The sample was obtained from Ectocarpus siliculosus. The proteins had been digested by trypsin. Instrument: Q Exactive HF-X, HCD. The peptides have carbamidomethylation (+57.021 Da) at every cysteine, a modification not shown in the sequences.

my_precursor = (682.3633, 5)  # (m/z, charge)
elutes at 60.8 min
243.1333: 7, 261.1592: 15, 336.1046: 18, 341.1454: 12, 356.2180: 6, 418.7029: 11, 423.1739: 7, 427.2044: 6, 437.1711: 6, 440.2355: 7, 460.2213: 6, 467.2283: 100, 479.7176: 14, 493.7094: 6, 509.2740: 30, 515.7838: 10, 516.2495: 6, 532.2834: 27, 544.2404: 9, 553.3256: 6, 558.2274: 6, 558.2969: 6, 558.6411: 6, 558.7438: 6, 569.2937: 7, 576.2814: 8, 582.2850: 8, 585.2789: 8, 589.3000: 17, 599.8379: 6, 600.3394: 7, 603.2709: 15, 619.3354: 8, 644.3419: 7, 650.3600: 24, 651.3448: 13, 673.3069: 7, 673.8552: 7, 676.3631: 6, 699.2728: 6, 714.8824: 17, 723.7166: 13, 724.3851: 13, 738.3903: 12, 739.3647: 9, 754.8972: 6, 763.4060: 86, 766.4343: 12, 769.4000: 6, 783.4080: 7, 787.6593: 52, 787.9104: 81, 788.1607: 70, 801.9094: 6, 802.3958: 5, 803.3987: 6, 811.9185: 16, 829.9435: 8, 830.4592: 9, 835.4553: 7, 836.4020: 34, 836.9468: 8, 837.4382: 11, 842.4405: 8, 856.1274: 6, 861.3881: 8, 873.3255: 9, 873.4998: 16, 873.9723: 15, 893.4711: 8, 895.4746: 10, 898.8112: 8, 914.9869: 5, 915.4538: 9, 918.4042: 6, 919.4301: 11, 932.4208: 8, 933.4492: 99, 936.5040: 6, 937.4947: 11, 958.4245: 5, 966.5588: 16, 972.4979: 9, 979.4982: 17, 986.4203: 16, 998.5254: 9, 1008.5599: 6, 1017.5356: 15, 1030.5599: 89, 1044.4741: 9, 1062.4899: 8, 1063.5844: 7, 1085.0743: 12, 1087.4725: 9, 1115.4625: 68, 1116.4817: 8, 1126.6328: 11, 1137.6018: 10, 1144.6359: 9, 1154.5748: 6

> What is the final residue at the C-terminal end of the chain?
Arginine, symbol R.

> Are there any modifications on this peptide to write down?
No, none.

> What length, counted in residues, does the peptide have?
Number of residues: 31.

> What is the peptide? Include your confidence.
1. IFPGGEIQFLHPKDGVFPETSNEGRVPVGKR (99%)

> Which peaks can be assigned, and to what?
{"599.8379": "y11 2+", "650.3600": "y12 2+ +T", "714.8824": "y13 2+ +E", "763.4060": "y14 2+ +P", "509.2740": "y14 3+", "836.9468": "y15 2+ +F", "558.2969": "y15 3+", "914.9869": "y17 2+ +GV", "972.4979": "y18 2+ +D", "1085.0743": "y20 2+ +PK", "723.7166": "y20 3+", "769.4000": "y21 3+ +H", "856.1274": "y23 3+ +FL", "898.8112": "y24 3+ +Q", "936.5040": "y25 3+ +I", "998.5254": "y27 3+ +GE", "1017.5356": "y28 3+ +G", "261.1592": "b2 +IF", "842.4405": "b8", "754.8972": "y14-NH3 2+", "724.3851": "b13-NH3 2+", "341.1454": "internal-PGGE", "582.2850": "internal-PGGEIQ", "644.3419": "internal-PKDGVF", "600.3394": "y11 2+ 13C"}
Probable second peptide in the scan: LLELENVLHQR/2 at m/z 682.39, with b3 356.2180, y3 440.2355, y6 766.4343, y7 895.4746, y8 1008.5599, y9 1137.6018